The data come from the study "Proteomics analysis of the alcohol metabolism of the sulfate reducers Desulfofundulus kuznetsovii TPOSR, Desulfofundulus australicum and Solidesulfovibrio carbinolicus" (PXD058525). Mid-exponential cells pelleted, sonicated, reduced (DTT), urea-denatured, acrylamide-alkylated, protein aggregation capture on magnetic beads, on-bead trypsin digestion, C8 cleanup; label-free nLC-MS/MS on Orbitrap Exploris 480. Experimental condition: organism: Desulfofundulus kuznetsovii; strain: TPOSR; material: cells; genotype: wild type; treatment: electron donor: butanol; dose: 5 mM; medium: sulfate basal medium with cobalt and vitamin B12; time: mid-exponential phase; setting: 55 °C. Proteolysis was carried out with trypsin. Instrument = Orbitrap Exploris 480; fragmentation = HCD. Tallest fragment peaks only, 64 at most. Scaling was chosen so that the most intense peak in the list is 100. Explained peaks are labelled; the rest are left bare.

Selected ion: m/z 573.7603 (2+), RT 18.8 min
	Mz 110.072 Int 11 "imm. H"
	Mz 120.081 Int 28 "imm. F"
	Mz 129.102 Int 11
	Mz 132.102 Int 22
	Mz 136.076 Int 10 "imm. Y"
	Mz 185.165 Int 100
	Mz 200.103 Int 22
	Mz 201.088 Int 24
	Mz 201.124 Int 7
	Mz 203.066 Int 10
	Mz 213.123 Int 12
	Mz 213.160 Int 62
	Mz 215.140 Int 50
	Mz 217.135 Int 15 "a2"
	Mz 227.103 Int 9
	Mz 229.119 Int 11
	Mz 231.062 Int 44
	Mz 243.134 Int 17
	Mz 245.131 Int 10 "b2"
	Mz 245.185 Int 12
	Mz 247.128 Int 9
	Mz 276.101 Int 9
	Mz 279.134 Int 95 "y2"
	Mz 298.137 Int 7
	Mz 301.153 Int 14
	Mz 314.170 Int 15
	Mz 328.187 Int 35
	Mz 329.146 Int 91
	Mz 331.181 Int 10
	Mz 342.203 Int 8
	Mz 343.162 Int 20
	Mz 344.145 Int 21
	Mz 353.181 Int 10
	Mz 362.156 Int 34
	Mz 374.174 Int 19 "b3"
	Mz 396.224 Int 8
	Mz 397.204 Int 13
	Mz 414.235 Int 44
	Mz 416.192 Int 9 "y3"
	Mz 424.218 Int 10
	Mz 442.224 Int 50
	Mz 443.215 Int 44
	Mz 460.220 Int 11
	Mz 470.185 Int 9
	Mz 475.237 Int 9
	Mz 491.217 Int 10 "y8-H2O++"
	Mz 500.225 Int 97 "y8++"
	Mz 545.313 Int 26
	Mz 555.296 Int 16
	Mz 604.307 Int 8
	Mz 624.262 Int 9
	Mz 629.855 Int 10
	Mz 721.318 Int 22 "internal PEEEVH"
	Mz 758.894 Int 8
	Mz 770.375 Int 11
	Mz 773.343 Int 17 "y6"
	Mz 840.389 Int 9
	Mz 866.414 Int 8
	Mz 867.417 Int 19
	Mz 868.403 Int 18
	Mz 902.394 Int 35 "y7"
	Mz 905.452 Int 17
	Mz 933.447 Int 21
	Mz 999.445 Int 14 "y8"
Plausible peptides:
* FPEEEVHPY (very strong, 98%)
Precursor mass error: +2.7 ppm
Cleavages seen: 5 of 8
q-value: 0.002
Neutral mass: 1145.506 Da
Termini: one end was not made by the enzyme